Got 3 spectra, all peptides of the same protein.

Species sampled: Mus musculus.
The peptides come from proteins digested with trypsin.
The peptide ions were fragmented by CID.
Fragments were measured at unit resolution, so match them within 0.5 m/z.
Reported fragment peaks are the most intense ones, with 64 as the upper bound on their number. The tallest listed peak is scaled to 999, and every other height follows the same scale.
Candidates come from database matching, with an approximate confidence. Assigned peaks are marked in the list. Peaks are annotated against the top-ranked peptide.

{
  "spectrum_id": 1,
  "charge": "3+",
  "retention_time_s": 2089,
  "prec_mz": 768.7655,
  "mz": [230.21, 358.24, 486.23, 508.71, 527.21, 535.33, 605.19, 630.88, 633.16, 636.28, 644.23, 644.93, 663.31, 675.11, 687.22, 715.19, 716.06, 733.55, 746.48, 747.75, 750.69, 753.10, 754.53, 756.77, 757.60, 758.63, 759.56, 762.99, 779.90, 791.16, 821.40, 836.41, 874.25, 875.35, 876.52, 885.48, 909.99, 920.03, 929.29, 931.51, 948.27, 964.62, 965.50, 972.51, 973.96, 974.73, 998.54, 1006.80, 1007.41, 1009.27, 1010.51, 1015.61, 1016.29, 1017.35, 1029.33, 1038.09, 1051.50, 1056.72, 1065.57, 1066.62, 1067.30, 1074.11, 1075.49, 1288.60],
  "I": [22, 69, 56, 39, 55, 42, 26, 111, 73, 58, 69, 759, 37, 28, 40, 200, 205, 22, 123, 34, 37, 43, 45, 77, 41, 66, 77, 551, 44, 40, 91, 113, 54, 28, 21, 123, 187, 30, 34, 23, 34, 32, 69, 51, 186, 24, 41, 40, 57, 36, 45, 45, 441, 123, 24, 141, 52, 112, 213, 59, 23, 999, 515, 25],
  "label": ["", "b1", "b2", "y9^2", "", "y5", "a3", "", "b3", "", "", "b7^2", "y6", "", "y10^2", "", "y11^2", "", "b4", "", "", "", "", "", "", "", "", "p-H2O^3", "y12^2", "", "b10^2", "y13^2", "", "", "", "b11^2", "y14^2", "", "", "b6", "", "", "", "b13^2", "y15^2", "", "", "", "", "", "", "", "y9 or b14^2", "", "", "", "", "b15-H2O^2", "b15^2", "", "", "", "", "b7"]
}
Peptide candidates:
1. [+229.1629]-QQFLQGK[+229.1629]PQQQSSSVR (prob. 0.99)

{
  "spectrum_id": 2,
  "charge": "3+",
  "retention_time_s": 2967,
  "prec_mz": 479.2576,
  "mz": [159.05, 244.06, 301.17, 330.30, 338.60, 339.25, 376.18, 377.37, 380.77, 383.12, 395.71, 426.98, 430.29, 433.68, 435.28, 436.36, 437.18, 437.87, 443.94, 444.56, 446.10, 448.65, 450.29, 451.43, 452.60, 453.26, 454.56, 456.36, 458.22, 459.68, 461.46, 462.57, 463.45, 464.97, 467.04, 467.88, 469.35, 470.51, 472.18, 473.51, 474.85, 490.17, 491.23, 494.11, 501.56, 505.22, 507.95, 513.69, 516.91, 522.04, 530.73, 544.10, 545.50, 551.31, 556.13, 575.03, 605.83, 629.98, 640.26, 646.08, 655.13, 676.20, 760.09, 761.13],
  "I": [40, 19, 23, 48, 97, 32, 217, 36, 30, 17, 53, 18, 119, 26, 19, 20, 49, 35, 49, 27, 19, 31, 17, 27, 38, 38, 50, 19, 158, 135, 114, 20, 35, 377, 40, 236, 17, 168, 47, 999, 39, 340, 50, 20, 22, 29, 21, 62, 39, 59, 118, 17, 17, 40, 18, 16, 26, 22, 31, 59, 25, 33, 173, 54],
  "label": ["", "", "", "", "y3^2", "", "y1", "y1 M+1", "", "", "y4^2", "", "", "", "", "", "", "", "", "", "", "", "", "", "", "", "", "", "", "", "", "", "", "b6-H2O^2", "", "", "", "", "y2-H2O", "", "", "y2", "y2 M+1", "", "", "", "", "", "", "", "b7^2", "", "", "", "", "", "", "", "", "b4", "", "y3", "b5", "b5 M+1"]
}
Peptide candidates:
1. [+229.1629]-SEAENWNK[+229.1629] (prob. 0.99)

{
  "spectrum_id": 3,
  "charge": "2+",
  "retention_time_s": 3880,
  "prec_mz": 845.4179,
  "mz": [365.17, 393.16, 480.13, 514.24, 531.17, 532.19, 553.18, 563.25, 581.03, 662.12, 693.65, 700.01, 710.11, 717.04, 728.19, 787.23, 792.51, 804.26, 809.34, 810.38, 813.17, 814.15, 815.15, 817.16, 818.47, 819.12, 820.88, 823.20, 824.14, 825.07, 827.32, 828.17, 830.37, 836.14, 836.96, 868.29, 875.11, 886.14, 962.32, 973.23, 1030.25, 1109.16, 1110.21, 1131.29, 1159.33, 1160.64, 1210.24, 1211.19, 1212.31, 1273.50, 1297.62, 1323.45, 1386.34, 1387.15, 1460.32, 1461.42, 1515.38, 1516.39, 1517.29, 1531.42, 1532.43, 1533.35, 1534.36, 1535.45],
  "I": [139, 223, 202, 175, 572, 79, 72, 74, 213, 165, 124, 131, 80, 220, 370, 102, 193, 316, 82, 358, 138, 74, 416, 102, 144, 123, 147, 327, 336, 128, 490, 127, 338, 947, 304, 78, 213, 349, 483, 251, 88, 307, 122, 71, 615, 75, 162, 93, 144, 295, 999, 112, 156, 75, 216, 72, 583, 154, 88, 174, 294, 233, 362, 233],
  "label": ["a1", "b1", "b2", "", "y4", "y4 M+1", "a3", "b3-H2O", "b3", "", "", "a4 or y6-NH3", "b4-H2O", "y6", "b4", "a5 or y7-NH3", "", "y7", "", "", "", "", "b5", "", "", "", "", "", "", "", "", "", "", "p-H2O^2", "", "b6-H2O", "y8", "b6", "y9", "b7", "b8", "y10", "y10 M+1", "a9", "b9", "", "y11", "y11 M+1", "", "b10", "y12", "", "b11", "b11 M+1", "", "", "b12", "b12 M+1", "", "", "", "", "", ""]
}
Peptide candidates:
1. [+229.1629]-YSTFSASGENIER (prob. 0.99)

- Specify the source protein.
  Serine/threonine-protein kinase WNK3 (Wnk3, Q80XP9).